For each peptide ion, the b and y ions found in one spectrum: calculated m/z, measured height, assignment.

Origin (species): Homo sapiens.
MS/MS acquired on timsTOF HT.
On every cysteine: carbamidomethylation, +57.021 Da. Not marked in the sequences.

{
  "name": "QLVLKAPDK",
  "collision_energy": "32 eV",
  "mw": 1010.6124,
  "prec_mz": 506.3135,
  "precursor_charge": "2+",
  "mzs": [359.193, 430.230, 558.325, 671.409, 770.477],
  "intensities": [958, 561, 999, 739, 712],
  "ion": ["y3+", "y4+", "y5+", "y6+", "y7+"]
}

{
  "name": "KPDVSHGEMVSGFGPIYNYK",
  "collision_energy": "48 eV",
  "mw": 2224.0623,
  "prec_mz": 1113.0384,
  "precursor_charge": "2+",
  "mzs": [527.282, 587.282, 664.341, 797.419, 981.446, 1001.509, 1080.514, 1224.568, 1371.636, 1375.672],
  "intensities": [799, 999, 983, 630, 692, 830, 538, 569, 569, 784],
  "ion": ["b5+", "y4+", "b6+", "y6+", "b9+", "y8+", "b10+", "b12+", "b13+", "y12+"]
}

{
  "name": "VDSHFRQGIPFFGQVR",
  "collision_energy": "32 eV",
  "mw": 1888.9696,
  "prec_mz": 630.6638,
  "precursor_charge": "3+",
  "mzs": [402.246, 425.732, 435.714, 439.194, 459.267, 464.225, 520.767, 606.336, 642.828, 652.865, 726.399, 753.404, 794.928, 838.444, 850.457, 895.958, 927.443, 1040.527],
  "intensities": [171, 740, 523, 295, 440, 725, 518, 637, 336, 362, 321, 559, 450, 228, 999, 456, 202, 212],
  "ion": ["y3+", "y7++", "b7++", "b4+", "y4+", "b8++", "b9++", "y5+", "b11++", "y11++", "y12++", "y6+", "y13++", "y14++", "y7+", "y15++", "b8+", "b9+"]
}

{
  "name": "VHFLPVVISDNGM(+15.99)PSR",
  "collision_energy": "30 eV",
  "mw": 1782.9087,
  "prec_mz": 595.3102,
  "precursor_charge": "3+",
  "mzs": [563.261, 677.304, 693.408, 792.477, 879.362, 992.447],
  "intensities": [454, 791, 661, 428, 480, 999],
  "ion": ["y5+", "y6+", "b6+", "b7+", "y8+", "y9+"]
}

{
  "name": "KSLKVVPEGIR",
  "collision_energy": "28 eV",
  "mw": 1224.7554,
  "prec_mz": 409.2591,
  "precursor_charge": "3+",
  "mzs": [278.694, 286.164, 329.218, 345.224, 457.313, 474.267, 556.382, 571.320, 655.450, 670.388, 769.457, 881.545],
  "intensities": [999, 864, 300, 661, 233, 639, 308, 526, 255, 390, 376, 278],
  "ion": ["b5++", "y5++", "b3+", "y3+", "b4+", "y4+", "b5+", "y5+", "b6+", "y6+", "y7+", "b8+"]
}

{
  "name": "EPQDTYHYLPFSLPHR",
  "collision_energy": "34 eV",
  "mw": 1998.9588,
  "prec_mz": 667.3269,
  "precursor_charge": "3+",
  "mzs": [205.119, 227.103, 261.661, 305.177, 312.178, 355.161, 378.711, 409.231, 427.238, 436.183, 483.780, 517.714, 522.315, 571.236, 574.256, 609.347, 622.783, 633.841, 696.317, 715.372, 734.299, 739.833, 756.415, 765.896, 796.375, 823.410, 853.468, 871.358, 887.439, 913.431, 935.965, 966.552, 1034.421, 1129.615, 1147.505, 1266.674, 1429.738, 1530.785],
  "intensities": [12, 19, 36, 35, 26, 12, 42, 467, 453, 65, 22, 28, 184, 22, 35, 506, 21, 78, 13, 47, 40, 24, 275, 48, 11, 117, 999, 45, 73, 28, 46, 97, 27, 67, 39, 12, 12, 10],
  "ion": ["y3++", "b2+", "y4++", "y5++", "y2+", "b3+", "y6++", "y3+", "y7++", "b7++", "y8++", "b8++", "y4+", "b5+", "b9++", "y5+", "b10++", "y10++", "b11++", "y11++", "b6+", "b12++", "y6+", "y12++", "b13++", "y13++", "y7+", "b7+", "y14++", "b15++", "y15++", "y8+", "b8+", "y9+", "b9+", "y10+", "y11+", "y12+"]
}

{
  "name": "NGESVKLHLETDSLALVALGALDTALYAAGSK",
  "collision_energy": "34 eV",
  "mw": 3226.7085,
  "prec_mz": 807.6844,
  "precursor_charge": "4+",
  "mzs": [291.166, 362.203, 433.230, 433.241, 487.215, 596.304, 675.867, 705.847, 709.388, 711.385, 762.389, 780.425, 797.907, 817.462, 854.449, 881.473, 903.983, 939.502, 996.044, 996.500, 1024.555, 1060.073, 1061.076, 1107.579, 1109.584, 1180.621, 1237.642, 1350.726],
  "intensities": [575, 599, 416, 358, 216, 283, 325, 533, 999, 341, 258, 325, 699, 658, 599, 366, 716, 699, 624, 475, 866, 375, 366, 433, 350, 283, 216, 291],
  "ion": ["y3+", "y4+", "b8++", "y5+", "b5+", "y6+", "y14++", "b13++", "y7+", "y15++", "b14++", "y8+", "b15++", "y17++", "b16++", "y9+", "b17++", "b18++", "b19++", "y10+", "b20++", "b21++", "y22++", "b10+", "y11+", "y12+", "y13+", "y14+"]
}

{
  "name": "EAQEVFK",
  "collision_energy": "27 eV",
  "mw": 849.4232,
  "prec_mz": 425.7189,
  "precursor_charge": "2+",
  "mzs": [294.181, 329.146, 393.250, 522.292, 650.351, 721.388],
  "intensities": [999, 353, 605, 559, 298, 371],
  "ion": ["y2+", "b3+", "y3+", "y4+", "y5+", "y6+"]
}

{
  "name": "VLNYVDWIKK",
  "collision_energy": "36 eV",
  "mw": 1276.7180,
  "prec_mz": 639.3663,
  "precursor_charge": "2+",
  "mzs": [275.208, 388.292, 574.371, 589.334, 689.398, 788.466, 951.530, 1065.573, 1178.657],
  "intensities": [289, 375, 765, 562, 484, 390, 765, 999, 632],
  "ion": ["y2+", "y3+", "y4+", "b5+", "y5+", "y6+", "y7+", "y8+", "y9+"]
}

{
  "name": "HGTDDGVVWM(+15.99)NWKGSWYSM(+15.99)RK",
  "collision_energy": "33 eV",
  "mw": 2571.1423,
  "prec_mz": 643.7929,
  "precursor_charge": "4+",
  "mzs": [411.162, 450.249, 526.189, 537.281, 579.790, 583.211, 672.830, 682.279, 700.345, 729.851, 781.348, 800.354, 803.369, 886.424, 896.408, 945.943, 967.427, 973.456, 1030.477, 1081.501],
  "intensities": [531, 496, 531, 579, 448, 469, 882, 868, 179, 517, 365, 634, 999, 317, 909, 475, 717, 227, 710, 234],
  "ion": ["b4+", "y3+", "b5+", "y4+", "y9++", "b6+", "y10++", "b7+", "y5+", "y11++", "b8+", "b14++", "y12++", "y6+", "y13++", "y14++", "b9+", "y7+", "y8+", "y17++"]
}

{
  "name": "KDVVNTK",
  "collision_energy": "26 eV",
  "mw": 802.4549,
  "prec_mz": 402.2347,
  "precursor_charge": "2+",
  "mzs": [248.160, 362.203, 442.266, 461.272, 556.309, 560.340, 657.357, 675.367],
  "intensities": [355, 910, 289, 400, 681, 637, 326, 999],
  "ion": ["y2+", "y3+", "b4+", "y4+", "b5+", "y5+", "b6+", "y6+"]
}